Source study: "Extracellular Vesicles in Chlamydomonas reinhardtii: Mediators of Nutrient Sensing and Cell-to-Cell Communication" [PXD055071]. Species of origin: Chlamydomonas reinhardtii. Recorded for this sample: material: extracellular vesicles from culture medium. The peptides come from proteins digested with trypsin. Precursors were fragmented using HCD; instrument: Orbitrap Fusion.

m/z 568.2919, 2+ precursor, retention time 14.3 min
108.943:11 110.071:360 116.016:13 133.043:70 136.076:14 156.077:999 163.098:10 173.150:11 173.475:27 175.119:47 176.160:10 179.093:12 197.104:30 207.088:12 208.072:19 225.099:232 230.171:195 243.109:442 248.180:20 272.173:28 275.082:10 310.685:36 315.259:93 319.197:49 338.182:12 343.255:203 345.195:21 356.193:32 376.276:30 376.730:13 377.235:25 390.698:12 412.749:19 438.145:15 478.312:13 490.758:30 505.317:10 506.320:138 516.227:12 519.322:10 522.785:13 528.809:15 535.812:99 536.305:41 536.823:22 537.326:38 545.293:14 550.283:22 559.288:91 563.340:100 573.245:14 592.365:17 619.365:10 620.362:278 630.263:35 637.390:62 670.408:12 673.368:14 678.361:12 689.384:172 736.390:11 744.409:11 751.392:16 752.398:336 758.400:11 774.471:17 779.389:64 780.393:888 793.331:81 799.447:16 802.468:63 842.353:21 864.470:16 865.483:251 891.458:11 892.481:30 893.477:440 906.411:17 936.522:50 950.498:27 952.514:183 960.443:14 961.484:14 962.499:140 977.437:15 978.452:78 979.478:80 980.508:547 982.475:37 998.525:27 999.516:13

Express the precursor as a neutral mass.
Mass (neutral) 1134.569 Da, computed as (m/z − 1.00728) × 2.

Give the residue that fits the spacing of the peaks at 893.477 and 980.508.
Taking the difference yields 87.031, in agreement with serine (S), residue mass 87.032.

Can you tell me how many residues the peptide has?
It contains 8 residues.

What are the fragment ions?
156.077 → y1 +H
243.109 → y2 +S
356.193 → y3 +L
516.227 → y4 +C[Carbamidomethyl]
573.245 → y5 +G
630.263 → y6 +G
793.331 → y7 +Y
343.255 → b1 +[TMT6plex]-I
506.320 → b2 +Y
563.340 → b3 +G
620.362 → b4 +G
780.393 → b5 +C[Carbamidomethyl]
893.477 → b6 +L
980.508 → b7 +S
225.099 → y2-H2O
338.182 → y3-H2O
962.499 → b7-H2O
315.259 → a1
592.365 → a4
752.398 → a5
865.483 → a6
952.514 → a7
559.288 → p-H2O²⁺
275.082 → internal GGC[Carbamidomethyl]
438.145 → internal YGGC[Carbamidomethyl]
110.071 → Imm-H
133.043 → Imm-C(cam)
136.076 → Imm-Y
230.171 → tag ion

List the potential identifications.
[TMT6plex]-IYGGC[Carbamidomethyl]LSH
Confidence: 0.99

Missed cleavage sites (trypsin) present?
No site was missed.

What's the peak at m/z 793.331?
m/z 793.331 is identified as y7, representing the last 7 residues (YGGCLSH), charge 1+.

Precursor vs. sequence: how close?
m/z (calc) = 568.2920; error = -0.2 ppm.

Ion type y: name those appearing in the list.
y1, y2, y3, y4, y5, y6 and y7.